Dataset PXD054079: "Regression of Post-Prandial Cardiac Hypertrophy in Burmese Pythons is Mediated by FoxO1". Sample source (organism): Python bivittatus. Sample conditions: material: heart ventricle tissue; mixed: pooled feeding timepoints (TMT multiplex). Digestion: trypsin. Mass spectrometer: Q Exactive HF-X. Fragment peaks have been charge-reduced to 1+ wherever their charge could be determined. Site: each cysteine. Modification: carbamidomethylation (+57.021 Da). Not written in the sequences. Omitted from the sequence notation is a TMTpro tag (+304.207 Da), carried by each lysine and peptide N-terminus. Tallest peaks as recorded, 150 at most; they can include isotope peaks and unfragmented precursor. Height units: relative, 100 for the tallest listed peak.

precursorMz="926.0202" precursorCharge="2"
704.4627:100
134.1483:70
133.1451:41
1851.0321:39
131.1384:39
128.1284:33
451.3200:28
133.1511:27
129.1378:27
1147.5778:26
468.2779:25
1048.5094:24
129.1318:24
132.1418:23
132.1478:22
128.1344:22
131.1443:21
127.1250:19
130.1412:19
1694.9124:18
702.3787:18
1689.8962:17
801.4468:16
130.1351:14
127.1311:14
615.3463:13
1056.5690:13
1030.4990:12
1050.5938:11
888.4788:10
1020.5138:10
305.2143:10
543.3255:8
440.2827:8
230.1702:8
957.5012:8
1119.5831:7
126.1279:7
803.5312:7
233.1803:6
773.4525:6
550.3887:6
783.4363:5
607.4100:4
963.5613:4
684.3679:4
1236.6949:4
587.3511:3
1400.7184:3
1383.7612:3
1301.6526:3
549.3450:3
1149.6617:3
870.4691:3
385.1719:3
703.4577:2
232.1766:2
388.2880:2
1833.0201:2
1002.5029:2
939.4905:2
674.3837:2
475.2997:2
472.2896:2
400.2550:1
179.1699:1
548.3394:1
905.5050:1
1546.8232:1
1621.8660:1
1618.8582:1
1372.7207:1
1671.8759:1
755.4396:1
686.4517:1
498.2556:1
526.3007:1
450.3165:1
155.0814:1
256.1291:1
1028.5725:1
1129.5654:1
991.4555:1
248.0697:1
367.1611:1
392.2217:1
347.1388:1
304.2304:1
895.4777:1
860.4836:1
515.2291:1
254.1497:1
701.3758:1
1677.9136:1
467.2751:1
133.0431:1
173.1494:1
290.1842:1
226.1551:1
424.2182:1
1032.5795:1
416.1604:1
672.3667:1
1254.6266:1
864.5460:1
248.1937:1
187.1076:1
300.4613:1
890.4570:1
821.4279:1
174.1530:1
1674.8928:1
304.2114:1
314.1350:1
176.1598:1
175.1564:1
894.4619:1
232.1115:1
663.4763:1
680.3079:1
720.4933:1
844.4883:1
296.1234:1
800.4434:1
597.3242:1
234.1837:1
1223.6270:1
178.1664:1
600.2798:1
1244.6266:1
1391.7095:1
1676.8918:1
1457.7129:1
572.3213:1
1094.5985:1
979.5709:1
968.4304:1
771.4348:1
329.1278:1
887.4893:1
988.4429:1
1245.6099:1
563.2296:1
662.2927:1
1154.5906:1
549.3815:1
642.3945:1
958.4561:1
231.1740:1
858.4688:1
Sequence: YFSVSCVPGVK - 99%
Modified residues: only the fixed ones
Formula: C73[13C]14H137N15[15N]4O22S
Calculated mass: 1850.0257 Da
Error: +0.1 ppm
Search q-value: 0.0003
Observed mass: 1850.026 Da
Assignments: 704.4627 -> y4+; 134.1483 -> tag reporter; 133.1451 -> tag reporter; 1851.0321 -> p+; 131.1384 -> tag reporter; 128.1284 -> tag reporter; 451.3200 -> y1+; 133.1511 -> tag reporter; 129.1378 -> tag reporter; 1147.5778 -> b7+; 468.2779 -> b1+; 1048.5094 -> b6+; 129.1318 -> tag reporter; 132.1418 -> tag reporter; 132.1478 -> tag reporter; 128.1344 -> tag reporter; 131.1443 -> tag reporter; 127.1250 -> tag reporter; 130.1412 -> tag reporter; 702.3787 -> b3+; 801.4468 -> b4+; 130.1351 -> tag reporter; 127.1311 -> tag reporter; 615.3463 -> b2+; 1030.4990 -> b6-H2O+; 1050.5938 -> y7+; 888.4788 -> b5+; 1020.5138 -> a6+; 305.2143 -> intact tag; 440.2827 -> a1+; 1119.5831 -> a7+; 126.1279 -> tag reporter; 803.5312 -> y5+; 773.4525 -> a4+; 550.3887 -> y2+; 783.4363 -> b4-H2O+; 607.4100 -> y3+; 963.5613 -> y6+; 684.3679 -> b3-H2O+; 1236.6949 -> y9+; 587.3511 -> a2+; 1400.7184 -> b10+; 1383.7612 -> y10+; 1301.6526 -> b9+; 1149.6617 -> y8+; 870.4691 -> b5-H2O+; 674.3837 -> a3+; 1372.7207 -> a10+; 686.4517 -> y4-H2O+; 155.0814 -> internal PG; 1129.5654 -> b7-H2O+; 248.0697 -> internal SC; 347.1388 -> internal VSC; 860.4836 -> a5+; 254.1497 -> internal VPG; 133.0431 -> imm(C(cam)); 1032.5795 -> y7-H2O+; 187.1076 -> internal SV; 1244.6266 -> b8+; 329.1278 -> internal VSC-H2O